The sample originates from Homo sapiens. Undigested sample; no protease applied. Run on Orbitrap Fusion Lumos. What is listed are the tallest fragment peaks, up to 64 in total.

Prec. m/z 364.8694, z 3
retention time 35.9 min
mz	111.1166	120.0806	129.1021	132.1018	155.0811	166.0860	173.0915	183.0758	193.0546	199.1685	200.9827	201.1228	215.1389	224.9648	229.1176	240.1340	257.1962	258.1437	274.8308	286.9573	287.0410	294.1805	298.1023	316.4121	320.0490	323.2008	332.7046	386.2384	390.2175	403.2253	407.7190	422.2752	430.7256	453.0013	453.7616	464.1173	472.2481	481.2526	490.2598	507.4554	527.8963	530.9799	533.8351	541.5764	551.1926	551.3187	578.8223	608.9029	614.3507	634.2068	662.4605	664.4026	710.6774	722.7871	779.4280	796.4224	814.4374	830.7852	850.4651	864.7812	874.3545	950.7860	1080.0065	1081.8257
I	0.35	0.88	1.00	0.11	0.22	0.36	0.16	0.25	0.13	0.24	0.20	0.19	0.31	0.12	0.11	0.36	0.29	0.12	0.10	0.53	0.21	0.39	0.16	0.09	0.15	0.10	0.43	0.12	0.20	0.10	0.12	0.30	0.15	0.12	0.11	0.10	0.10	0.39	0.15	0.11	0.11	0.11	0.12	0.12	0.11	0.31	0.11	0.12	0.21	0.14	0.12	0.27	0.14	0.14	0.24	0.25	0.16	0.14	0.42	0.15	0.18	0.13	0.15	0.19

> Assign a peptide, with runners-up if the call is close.
LEADLEKKF
Chance of being right: 0.99

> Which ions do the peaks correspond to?
120.0806,imm F
166.0860,y1
215.1389,a2
294.1805,y2
332.7046,y5^2
386.2384,internal EKK
390.2175,y6^2
422.2752,y3
481.2526,y8-18^2
490.2598,y8^2
551.3187,y4
664.4026,y5
779.4280,y6
850.4651,y7